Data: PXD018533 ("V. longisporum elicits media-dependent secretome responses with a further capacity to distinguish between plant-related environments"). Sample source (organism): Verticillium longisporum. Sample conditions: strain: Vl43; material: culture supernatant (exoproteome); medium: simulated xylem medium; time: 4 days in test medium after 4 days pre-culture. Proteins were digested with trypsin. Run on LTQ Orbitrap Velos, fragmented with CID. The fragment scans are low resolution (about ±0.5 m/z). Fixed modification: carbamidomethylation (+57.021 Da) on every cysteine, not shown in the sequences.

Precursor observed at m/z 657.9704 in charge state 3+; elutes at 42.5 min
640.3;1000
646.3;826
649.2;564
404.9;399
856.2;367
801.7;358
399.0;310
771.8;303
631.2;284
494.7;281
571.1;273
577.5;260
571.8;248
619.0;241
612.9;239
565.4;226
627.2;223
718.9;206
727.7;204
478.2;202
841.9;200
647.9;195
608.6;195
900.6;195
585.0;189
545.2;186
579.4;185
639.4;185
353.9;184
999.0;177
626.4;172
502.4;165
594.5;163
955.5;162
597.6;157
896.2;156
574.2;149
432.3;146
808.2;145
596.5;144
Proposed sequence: EIQFNQAWM[Oxidation]TQM[Oxidation]GIDK
Estimated probability: 0.99
Mass error: +1.4 ppm
Intensity explained: 23%
Cleavages seen: 8 of 15
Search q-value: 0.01
Observed mass: 1970.889 Da
Stretches of unproven order: E1-Q3, N5-A7, T10-Q11, G13-I14, D15-K16
Labelled peaks:
- y7++, 404.9
- b14++, 856.2
- y13++, 801.7
- y9++, 571.1
- y12++, 727.7
- y8++, 478.2
- y5+, 579.4
- y8+, 955.5
- y4+, 432.3
- y7+, 808.2